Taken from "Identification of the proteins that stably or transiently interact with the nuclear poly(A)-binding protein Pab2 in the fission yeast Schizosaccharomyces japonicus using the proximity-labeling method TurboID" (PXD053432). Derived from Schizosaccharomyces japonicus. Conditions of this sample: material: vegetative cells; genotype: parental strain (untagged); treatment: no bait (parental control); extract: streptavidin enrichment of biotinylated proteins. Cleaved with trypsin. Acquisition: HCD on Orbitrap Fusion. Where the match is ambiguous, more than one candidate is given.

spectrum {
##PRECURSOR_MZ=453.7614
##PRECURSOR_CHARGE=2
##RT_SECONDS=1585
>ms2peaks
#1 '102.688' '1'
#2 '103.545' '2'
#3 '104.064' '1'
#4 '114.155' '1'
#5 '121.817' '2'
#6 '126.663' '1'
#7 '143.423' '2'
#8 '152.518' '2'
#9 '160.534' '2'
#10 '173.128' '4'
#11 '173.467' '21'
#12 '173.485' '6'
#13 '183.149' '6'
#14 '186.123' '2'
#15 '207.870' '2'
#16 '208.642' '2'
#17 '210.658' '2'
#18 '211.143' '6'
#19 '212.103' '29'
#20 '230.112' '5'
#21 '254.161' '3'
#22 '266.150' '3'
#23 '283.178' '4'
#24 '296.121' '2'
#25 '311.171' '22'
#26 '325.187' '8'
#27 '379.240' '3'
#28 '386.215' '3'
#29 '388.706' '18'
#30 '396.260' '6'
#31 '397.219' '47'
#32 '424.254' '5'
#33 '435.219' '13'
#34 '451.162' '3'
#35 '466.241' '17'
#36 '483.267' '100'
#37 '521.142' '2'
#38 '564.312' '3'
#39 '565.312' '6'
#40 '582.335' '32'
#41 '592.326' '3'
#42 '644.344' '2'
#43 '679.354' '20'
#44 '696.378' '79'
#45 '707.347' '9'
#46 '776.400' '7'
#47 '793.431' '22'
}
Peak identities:
230.112  y2 +PN
386.215  y3 +R
483.267  y4 +P
582.335  y5 +V
696.378  y6 +N
793.431  y7 +P
397.219  y7(2+)
211.143  b2 +LP
325.187  b3 +N
424.254  b4 +V
212.103  y2-H2O
466.241  y4-NH3
565.312  y5-NH3
679.354  y6-NH3
776.400  y7-NH3
388.706  y7-NH3(2+)
183.149  a2
396.260  a4
254.161  internal PR
311.171  internal PNV
Possible sequences:
* LPNVPRPN [99%]
Modifications: none
Chemical formula: C40H67N13O11
Calculated monoisotopic mass: 905.5083 Da
Error: -0.1 ppm
Explained intensity: 81%
Cleavages seen: 6 of 7
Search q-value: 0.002